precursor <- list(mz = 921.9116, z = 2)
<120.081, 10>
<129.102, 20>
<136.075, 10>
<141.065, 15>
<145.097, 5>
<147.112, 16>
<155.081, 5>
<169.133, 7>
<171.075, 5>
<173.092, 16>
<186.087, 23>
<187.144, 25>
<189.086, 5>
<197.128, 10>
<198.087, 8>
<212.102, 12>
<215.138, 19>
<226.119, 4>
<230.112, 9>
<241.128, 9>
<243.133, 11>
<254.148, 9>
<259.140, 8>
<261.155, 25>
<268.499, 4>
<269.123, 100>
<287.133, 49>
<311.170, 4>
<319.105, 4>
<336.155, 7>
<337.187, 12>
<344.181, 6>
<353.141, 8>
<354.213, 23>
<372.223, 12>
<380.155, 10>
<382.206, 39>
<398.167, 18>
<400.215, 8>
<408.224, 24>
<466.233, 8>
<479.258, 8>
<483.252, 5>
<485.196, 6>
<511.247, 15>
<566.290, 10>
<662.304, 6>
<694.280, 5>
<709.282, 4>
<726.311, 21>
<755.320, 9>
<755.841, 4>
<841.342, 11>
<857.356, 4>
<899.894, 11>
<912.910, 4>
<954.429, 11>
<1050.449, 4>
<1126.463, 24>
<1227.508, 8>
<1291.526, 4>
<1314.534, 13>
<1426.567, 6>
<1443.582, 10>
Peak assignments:
147.112 y1 +K
261.155 y2 +N
408.224 y3 +F
479.258 y4 +A
566.290 y5 +S
726.311 y6 +C(cam)
841.342 y7 +D
954.429 y8 +L
1126.463 y10 +GD
1227.508 y11 +T
1314.534 y12 +S
1443.582 y13 +E
186.087 b3 +GGA
287.133 b4 +T
400.215 b5 +I
129.102 y1-H2O
709.282 y6-NH3
1426.567 y13-NH3
269.123 b4-H2O
382.206 b5-H2O
511.247 b6-H2O
259.140 a4
372.223 a5
912.910 prec-H2O^2
145.097 internal-AT-CO
155.081 internal-AT-H2O
171.075 internal-ST-H2O
173.092 internal-AT
187.144 internal-TI-CO
189.086 internal-ST
197.128 internal-TI-H2O
212.102 internal-GAT-H2O
215.138 internal-TI
230.112 internal-GAT
243.133 internal-IE
319.105 internal-C(cam)SA
344.181 internal-TIE
120.081 imm(F)
Peptide: GGATIESTGDLDC(cam)SAFNK
Confidence: 0.99
Share of listed intensity explained: 74%
Source protein: Ecm33 protein (DASC09_057350, A0AAV5QUL4)
Protein positions: 333-350
Measured neutral mass: 1841.809 Da

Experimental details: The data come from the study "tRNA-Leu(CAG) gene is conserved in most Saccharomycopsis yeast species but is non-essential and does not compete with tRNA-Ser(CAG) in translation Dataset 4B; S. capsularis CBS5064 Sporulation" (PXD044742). The sample analysed here came from Saccharomycopsis capsularis. The study asks whether the conserved tRNA-Leu(CAG) gene of Saccharomycopsis yeasts causes CUG codons to be read as leucine as well as serine, particularly in meiosis and sporulation genes. This dataset holds shotgun proteomics of sporulating Saccharomycopsis capsularis strain CBS 5064 cultures, searched for CUG-site amino acid identity. Recorded for this sample: strain: CBS 5064; material: cells; treatment: sporulation conditions; medium: YM agar; time: 24 days at 25 °C. Protease used: trypsin. MS/MS acquired on Q Exactive. Fragment m/z values are singly charged equivalents where a charge could be assigned, and as recorded otherwise.